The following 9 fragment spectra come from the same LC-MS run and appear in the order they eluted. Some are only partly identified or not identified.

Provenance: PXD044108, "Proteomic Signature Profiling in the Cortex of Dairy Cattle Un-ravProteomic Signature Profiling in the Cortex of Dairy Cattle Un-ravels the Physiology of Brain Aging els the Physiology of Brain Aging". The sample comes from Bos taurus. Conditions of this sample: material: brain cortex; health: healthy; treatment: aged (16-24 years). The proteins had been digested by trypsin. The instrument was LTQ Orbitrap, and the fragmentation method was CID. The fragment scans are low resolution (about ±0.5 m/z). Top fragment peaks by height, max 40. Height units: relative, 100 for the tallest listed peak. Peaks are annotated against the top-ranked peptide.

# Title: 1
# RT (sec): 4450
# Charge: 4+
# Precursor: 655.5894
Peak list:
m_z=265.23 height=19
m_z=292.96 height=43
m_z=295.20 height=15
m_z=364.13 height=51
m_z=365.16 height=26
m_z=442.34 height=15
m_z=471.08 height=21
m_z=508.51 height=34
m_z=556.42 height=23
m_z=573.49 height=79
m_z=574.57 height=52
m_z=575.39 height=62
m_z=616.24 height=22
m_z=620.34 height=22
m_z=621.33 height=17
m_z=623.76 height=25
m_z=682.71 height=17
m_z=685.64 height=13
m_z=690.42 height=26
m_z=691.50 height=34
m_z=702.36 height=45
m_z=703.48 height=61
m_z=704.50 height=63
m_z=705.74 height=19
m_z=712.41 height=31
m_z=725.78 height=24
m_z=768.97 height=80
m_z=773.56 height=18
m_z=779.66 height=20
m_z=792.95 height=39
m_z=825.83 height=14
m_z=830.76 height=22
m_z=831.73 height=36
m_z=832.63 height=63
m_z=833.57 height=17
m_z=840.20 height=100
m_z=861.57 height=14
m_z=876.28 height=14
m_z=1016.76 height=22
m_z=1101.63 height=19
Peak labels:
  556.42 y6
  685.64 y7
  471.08 y10²⁺
  704.50 b12²⁺
  840.20 b15²⁺
  712.41 b20³⁺
  768.97 b22³⁺
ID: VEEPQKDQPDKIAEAPASEAVAAPK at M+1 (prob. 0.50); VEEPQ[Deamidated]KDQPDKIAEAPASEAVAAPK (prob. 0.05)

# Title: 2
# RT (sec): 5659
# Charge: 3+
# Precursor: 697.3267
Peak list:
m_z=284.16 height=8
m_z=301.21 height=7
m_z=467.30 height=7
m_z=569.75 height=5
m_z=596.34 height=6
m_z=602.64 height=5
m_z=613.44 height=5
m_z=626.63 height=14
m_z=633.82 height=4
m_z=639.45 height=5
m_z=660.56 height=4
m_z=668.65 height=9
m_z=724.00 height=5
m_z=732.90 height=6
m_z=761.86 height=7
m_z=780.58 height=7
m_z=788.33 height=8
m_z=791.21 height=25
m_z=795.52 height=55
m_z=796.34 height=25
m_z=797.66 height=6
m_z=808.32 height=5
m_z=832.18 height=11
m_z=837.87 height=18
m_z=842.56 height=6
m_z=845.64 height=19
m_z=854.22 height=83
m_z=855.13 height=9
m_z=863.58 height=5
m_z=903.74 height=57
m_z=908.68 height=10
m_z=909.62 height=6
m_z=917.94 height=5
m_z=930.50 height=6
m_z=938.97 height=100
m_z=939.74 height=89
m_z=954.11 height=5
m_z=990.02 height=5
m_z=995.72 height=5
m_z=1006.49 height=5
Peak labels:
  467.30 y3
  842.56 y6
  668.65 y10²⁺
  732.90 y11²⁺
  854.22 y13²⁺
  903.74 y14²⁺
  284.16 b3
  626.63 b6
  845.64 y13-H2O²⁺
ID: VLAVN[Deamidated]QENEHLMEDYER (prob. 0.45); VLAVNQENEHLMEDYER at M+1 (prob. 0.35); VLAVNQ[Deamidated]ENEHLMEDYER (prob. 0.10); VLAVNQEN[Deamidated]EHLMEDYER (prob. 0.05)

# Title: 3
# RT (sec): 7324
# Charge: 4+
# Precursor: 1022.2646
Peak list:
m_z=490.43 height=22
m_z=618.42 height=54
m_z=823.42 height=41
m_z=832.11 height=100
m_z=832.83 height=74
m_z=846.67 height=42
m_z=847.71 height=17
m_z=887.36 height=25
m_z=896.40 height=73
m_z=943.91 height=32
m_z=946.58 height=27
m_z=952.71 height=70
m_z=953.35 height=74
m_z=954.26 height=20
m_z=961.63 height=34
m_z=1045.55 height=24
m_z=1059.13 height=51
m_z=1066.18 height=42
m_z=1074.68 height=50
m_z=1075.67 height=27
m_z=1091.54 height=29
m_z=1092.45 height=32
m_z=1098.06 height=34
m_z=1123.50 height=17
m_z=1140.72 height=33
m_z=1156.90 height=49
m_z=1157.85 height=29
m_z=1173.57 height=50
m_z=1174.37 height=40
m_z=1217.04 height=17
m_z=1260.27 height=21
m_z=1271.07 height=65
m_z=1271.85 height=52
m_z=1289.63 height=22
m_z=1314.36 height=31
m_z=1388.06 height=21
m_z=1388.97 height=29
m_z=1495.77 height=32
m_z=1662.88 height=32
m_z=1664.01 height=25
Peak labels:
  618.42 y5
  846.67 y7
  961.63 y8
  1074.68 y9
  1662.88 y15
  832.11 y15²⁺
  896.40 y16²⁺
  952.71 y17²⁺
  1123.50 y20²⁺
  1059.13 y28³⁺
  1140.72 y30³⁺
  1260.27 y33³⁺
  1495.77 b13
  1388.06 b25²⁺
  1156.90 b31³⁺
  1271.07 b34³⁺
  1091.54 b19²⁺ or y29-H2O³⁺
  1173.57 y10 or y31³⁺
  847.71 y7 iso1
  1075.67 y9 iso1
  1664.01 y15 iso1
ID: GSYMEVEDNRSQVETDDLILKPGVVHVIDIDRGEEK at M+1 (prob. 0.80)

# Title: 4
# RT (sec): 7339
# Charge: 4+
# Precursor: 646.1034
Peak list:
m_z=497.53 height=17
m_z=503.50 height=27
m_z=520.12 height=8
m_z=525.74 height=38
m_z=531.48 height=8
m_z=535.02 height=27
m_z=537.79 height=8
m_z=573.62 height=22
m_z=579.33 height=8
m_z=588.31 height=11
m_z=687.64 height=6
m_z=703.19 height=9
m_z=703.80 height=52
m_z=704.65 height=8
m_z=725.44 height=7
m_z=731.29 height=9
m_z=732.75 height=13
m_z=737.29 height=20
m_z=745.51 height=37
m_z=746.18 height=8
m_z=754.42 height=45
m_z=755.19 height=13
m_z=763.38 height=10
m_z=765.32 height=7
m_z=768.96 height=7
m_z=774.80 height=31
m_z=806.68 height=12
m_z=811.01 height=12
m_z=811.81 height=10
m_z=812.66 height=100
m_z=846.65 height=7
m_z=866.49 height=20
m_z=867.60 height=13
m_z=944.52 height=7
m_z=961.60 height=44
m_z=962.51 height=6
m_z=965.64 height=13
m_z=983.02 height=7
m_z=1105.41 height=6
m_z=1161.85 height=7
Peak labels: no assignments
ID: no confident match

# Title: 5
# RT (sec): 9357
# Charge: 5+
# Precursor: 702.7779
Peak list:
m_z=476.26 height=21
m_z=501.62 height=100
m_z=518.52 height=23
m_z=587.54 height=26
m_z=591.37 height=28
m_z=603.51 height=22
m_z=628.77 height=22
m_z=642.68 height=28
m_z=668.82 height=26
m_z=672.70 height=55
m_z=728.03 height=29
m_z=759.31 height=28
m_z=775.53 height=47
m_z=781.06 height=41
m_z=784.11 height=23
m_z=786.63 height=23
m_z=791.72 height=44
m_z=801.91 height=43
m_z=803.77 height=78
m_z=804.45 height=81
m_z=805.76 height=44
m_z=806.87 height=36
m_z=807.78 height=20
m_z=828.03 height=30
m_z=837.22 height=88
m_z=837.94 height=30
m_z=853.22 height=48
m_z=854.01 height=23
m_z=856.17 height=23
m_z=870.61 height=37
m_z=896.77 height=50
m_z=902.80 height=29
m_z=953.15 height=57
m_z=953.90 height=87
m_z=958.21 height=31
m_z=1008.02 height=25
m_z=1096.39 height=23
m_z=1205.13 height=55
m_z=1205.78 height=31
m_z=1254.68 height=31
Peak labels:
  476.26 y4
  591.37 y5
  791.72 y7
  837.94 y23³⁺
  902.80 y25³⁺
  804.45 b7
  786.63 b14²⁺
  1205.13 b22²⁺
  803.77 b22³⁺
  1254.68 b23²⁺
ID: LIQHAQIPPEDSEIITNMAHLGVPIVTDSTLR at M+1 (prob. 0.40)

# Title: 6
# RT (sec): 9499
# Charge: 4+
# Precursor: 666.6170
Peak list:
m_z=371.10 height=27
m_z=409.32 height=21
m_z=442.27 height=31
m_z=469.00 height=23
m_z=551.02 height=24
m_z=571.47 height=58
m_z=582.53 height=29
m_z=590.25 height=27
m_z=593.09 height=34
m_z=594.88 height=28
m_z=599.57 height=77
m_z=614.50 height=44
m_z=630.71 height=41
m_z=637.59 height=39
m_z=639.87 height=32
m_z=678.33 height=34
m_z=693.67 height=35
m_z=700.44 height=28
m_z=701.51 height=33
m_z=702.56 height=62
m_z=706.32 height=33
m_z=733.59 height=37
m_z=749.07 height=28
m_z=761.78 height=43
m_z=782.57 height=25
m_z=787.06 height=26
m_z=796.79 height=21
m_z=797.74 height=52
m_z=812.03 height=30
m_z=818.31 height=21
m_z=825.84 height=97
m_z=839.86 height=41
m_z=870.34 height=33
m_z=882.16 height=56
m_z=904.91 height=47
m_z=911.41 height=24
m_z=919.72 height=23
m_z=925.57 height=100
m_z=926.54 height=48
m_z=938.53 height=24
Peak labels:
  701.51 y7
  761.78 y15²⁺
  796.79 y16²⁺
  825.84 y17²⁺
  882.16 y18²⁺
  571.47 b11²⁺
ID: NKDDQVTVIGAGVTLHEALAAADLLK at M+1 (prob. 0.45); N[Deamidated]KDDQVTVIGAGVTLHEALAAADLLK (prob. 0.15); NKDDQ[Deamidated]VTVIGAGVTLHEALAAADLLK (prob. 0.10)

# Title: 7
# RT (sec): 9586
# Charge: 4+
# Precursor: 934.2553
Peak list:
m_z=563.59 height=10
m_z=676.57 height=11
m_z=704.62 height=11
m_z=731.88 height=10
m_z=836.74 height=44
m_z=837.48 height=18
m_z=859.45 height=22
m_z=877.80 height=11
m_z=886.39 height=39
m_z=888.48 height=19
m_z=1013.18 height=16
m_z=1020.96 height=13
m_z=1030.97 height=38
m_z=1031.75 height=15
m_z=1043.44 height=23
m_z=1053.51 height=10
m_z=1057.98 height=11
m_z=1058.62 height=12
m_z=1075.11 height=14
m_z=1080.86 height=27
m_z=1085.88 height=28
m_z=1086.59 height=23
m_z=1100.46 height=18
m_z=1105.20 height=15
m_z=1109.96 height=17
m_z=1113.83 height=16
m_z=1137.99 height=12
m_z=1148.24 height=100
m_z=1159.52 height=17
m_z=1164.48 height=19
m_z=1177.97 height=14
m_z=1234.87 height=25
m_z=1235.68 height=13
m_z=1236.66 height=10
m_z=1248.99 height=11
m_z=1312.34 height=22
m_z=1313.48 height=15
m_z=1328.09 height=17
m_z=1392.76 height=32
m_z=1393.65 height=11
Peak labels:
  886.39 y16²⁺
  1043.44 y19²⁺
  1100.46 y20²⁺
  1164.48 y21²⁺
  1053.51 y29³⁺
  1085.88 y30³⁺
  1030.97 b19²⁺
  836.74 y15²⁺ or y23-H2O³⁺
ID: YQDAPGVEHIPVVQIDLSVPLKVPGMPLSDQYVK at M+2 (prob. 0.60); YQDAPGVEHIPVVQIDLSVPLKVPGMPLSDQ[Deamidated]YVK at M+1 (prob. 0.20); YQDAPGVEHIPVVQ[Deamidated]IDLSVPLKVPGMPLSDQYVK at M+1 (prob. 0.05)

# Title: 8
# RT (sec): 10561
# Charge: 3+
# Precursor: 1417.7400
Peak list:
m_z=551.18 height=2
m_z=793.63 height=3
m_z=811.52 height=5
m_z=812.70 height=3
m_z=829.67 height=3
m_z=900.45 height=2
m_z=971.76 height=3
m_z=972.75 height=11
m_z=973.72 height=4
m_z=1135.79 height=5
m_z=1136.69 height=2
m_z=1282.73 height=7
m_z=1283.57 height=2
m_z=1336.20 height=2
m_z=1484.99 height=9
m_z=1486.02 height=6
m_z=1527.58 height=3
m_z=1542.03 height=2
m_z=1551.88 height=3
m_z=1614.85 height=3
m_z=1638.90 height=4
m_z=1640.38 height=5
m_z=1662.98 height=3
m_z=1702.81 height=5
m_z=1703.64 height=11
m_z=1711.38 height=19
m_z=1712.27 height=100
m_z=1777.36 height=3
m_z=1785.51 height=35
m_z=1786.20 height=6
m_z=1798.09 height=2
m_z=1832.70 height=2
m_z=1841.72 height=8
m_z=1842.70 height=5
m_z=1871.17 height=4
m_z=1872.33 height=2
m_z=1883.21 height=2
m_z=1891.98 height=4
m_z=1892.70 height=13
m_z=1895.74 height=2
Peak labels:
  972.75 y9
  1135.79 y10
  1282.73 y11
  1484.99 y13
  1871.17 y16
  1712.27 y31²⁺
  1785.51 y32²⁺
  1892.70 y34²⁺
  829.67 b8
  1640.38 b30²⁺
  973.72 y9 iso1
  1136.69 y10 iso1
  1283.57 y11 iso1
  1486.02 y13 iso1
  1872.33 y16 iso1
ID: SPPSVTLFPPSTEELN[Deamidated]GNKATLVC[Carbamidomethyl]LISDFYPGSVTVVWK (prob. 0.70); SPPSVTLFPPSTEELNGN[Deamidated]KATLVC[Carbamidomethyl]LISDFYPGSVTVVWK (prob. 0.15)

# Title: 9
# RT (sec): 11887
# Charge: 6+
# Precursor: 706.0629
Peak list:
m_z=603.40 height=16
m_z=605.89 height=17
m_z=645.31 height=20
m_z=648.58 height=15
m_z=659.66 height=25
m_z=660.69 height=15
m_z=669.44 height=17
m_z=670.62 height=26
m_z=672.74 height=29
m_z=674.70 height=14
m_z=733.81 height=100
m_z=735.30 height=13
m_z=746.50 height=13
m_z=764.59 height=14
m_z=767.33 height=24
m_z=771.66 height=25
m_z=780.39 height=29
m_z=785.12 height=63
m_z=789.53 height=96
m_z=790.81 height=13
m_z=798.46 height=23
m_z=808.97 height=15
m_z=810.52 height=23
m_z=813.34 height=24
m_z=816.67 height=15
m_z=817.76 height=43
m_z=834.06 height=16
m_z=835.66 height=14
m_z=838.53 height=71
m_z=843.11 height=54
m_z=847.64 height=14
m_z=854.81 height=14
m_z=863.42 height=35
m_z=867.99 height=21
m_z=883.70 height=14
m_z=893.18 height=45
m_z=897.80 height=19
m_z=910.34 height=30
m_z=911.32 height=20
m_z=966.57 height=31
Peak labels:
  648.58 y6
  735.30 y7
  733.81 y21³⁺
  764.59 b7
  863.42 b8
  893.18 b17²⁺
  746.50 b7-H2O
ID: LLSHSLLVTLASHLPSDFTPAVHASLDKFLANVSTVLTSK at M+1 (prob. 0.70); LLSHSLLVTLASHLPSDFTPAVHASLDKFLAN[Deamidated]VSTVLTSK (prob. 0.05)